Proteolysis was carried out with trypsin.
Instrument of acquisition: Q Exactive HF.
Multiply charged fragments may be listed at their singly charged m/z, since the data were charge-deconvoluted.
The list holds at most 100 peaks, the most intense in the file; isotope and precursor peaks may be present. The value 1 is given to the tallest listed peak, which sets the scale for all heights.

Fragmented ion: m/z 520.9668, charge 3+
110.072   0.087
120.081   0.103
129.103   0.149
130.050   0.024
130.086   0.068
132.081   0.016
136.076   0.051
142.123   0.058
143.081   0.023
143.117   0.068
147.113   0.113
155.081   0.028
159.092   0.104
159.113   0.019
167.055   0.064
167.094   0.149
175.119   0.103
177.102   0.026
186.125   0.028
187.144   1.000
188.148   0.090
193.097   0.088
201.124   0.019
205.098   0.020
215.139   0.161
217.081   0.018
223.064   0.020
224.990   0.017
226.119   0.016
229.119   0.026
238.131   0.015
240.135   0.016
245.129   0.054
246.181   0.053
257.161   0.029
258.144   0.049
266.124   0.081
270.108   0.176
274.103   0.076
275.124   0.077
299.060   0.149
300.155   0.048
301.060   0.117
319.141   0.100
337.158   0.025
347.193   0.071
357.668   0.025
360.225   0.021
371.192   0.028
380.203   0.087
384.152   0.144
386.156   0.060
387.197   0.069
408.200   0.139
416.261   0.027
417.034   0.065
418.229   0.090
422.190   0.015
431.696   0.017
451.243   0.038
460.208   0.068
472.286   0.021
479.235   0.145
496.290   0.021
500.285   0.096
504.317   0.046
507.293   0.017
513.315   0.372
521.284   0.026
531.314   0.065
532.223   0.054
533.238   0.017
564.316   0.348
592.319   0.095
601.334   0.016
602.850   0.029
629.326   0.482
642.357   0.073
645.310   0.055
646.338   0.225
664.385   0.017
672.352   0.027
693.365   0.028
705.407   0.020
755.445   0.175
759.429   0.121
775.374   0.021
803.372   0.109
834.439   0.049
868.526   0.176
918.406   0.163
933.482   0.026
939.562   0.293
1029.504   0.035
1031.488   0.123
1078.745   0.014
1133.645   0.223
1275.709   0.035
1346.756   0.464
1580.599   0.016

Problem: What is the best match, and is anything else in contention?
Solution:
#1 TIAAAH(+57.02)AIIEPGAIR - fairly confident

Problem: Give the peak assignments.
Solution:
- 175.119: y1+
- 416.261: y4+
- 513.315: y5+
- 257.161: y5++
- 642.357: y6+
- 755.445: y7+
- 868.526: y8+
- 939.562: y9+
- 1133.645: y10+
- 602.850: y11++
- 1275.709: y12+
- 1346.756: y13+
- 215.139: b2+
- 693.365: b7+
- 496.290: y5-NH3+
- 564.316: b11-H2O++
- 187.144: a2+
- 143.081: int. AA
- 155.081: int. PG
- 226.119: int. PGA
- 238.131: int. AH(+57.02)-CO
- 266.124: int. AH(+57.02)
- 408.200: int. AAAH(+57.02)
- 110.072: immonium H
- 188.148: a2+ isotope